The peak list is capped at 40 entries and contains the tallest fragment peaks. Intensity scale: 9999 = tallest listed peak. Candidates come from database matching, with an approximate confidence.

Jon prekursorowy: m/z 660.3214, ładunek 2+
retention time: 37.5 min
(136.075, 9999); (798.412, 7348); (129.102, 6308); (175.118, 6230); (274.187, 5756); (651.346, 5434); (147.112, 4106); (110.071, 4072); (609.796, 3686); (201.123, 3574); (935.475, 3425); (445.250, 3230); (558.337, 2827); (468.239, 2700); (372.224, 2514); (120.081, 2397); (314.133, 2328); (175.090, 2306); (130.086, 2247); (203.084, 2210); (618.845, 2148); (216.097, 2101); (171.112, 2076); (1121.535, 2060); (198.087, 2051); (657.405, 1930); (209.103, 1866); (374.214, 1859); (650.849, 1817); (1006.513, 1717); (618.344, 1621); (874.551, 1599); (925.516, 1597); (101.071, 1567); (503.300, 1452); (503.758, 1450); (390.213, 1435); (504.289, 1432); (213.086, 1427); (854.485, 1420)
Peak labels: 110.071 = imm H, 120.081 = imm F, 171.112 = a2, 175.118 = y1, 209.103 = internal-AH, 213.086 = internal-PD, 274.187 = y2, 314.133 = b3, 468.239 = y7^2+, 503.758 = y8^2+, 609.796 = y10^2+, 651.346 = y5, 798.412 = y6, 935.475 = y7, 1006.513 = y8, 1121.535 = y9
Best candidate: TPDAHFFTEVR
P(correct): 0.99
Mods: none | Formula: C60H86N16O18 | Calculated mass: 1318.6306 Da | Backbone bonds with an ion: 8 of 10 | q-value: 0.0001 | Precursor neutral mass: 1318.628 Da | Order taken from the database: F7-E9
Another precursor seems to contribute: QSLANM[Oxidation]VLAAQR/2 at m/z 659.35, with 216.097 = b2, 374.214 = y3, 445.250 = y4, 558.337 = y5, 657.405 = y6

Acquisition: Cleavage enzyme: trypsin. The experiment used Q Exactive HF as its mass spectrometer.